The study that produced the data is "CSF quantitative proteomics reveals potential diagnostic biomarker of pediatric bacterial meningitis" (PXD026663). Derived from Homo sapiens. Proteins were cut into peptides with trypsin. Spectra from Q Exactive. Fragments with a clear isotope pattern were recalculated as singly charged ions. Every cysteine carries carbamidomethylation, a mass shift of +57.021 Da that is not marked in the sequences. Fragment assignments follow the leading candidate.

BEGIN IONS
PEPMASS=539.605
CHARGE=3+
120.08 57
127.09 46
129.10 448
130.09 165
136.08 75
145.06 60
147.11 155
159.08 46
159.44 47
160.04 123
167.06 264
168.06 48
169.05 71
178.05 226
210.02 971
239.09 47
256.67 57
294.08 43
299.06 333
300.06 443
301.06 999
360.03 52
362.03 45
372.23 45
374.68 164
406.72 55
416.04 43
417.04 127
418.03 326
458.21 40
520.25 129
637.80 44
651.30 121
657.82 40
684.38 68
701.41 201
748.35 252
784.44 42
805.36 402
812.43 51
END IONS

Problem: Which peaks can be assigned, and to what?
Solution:
147.11: y(1)
520.25: y(4)
651.30: y(5)
748.35: y(6)
374.68: y(6)++
805.36: y(7)
372.23: b(3)
684.38: b(7)
812.43: b(8)
406.72: b(8)++
129.10: y(1)-H2O
130.09: y(1)-NH3
784.44: a(8)

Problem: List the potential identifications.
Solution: RKSPASGQGPMCNVK
Posterior probability: 99%
Next best: n/a

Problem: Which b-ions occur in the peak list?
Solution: b3, b7 and b8.

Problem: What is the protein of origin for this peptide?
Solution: A disintegrin and metalloproteinase with thrombospondin motifs 4 (ADAMTS4, O75173), residues 183 to 197.

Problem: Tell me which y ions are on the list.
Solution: y1, y4, y5, y6 and y7.

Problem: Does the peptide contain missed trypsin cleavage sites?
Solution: 2 (after R1 and K2).